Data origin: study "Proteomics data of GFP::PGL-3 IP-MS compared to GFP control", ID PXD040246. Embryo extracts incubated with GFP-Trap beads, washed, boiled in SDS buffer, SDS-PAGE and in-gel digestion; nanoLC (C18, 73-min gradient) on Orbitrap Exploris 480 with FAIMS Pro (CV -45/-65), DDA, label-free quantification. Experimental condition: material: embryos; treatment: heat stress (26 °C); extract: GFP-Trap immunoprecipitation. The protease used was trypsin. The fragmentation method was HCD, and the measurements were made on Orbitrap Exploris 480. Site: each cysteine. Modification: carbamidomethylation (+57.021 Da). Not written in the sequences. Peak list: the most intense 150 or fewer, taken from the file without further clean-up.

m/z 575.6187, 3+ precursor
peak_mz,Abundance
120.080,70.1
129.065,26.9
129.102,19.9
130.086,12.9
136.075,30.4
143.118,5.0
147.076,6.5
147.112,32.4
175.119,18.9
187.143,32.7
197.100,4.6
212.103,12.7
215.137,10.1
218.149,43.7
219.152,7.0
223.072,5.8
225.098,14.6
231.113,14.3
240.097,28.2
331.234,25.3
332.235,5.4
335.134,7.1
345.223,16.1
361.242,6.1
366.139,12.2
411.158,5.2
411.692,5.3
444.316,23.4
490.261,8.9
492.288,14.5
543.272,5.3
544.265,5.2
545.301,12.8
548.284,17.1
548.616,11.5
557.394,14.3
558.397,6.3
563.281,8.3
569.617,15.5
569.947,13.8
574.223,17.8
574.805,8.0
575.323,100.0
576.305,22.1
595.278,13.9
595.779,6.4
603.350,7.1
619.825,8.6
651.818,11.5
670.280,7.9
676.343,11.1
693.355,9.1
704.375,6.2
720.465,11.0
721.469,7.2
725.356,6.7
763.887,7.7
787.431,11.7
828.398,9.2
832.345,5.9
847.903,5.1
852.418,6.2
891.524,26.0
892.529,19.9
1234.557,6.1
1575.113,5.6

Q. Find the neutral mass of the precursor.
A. Mass (neutral) 1723.834 Da, computed as (m/z − 1.00728) × 3.

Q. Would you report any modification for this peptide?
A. Yes. On the peptide: oxidation on M8.

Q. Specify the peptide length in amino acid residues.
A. It contains 15 residues.

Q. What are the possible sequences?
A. QFFLNSHM(ox)TLQGSAK
Certainty: 99%

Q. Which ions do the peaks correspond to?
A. 120.08 = F immonium; 129.10 = y1-H2O; 130.09 = y1-NH3; 147.11 = y1; 218.15 = y2; 219.15 = y2 isotope; 490.26 = y5; 563.28 = y11-CH4SO 2+; 569.62 = p-H2O 3+; 569.95 = p-H2O 3+ isotope; 595.28 = y11 2+; 595.78 = y11 2+ isotope; 603.35 = y6; 619.83 = y12-CH4SO 2+; 651.82 = y12 2+; 693.36 = y13-CH4SO 2+; 704.38 = y7; 725.36 = y13 2+; 787.43 = y8-CH4SO

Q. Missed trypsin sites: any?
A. No, none.

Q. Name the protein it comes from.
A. Piwi domain-containing protein (ppw-2, Q9N585), residues 863 to 877.